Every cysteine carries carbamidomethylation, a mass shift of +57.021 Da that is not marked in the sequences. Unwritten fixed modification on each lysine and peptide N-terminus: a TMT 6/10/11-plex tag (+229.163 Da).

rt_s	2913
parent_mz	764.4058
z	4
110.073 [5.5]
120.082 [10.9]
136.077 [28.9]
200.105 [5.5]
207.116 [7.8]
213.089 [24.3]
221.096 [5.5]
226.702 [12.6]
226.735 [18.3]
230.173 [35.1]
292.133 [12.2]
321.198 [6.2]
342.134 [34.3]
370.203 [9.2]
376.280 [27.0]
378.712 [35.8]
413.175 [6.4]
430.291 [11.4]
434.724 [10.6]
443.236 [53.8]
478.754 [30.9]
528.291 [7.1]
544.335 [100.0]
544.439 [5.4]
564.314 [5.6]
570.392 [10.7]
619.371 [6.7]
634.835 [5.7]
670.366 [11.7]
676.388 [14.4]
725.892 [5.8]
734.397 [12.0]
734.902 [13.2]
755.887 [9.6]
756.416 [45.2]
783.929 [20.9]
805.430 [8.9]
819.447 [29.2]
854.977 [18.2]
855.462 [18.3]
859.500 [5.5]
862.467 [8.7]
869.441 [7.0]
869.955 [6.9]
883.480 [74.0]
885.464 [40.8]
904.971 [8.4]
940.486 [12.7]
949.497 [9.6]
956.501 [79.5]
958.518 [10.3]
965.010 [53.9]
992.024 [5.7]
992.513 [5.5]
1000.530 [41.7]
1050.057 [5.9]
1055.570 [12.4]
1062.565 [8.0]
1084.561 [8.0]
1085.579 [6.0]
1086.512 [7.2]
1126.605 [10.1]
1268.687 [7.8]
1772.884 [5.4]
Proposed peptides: no reliable match
Observed mass: 3053.594 Da

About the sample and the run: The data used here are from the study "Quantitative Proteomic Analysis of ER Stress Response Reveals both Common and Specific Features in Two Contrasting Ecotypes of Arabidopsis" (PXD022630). Source species: Arabidopsis thaliana. Experimental condition: material: whole seedlings. The protease used was trypsin. Run on Q Exactive, fragmented with HCD.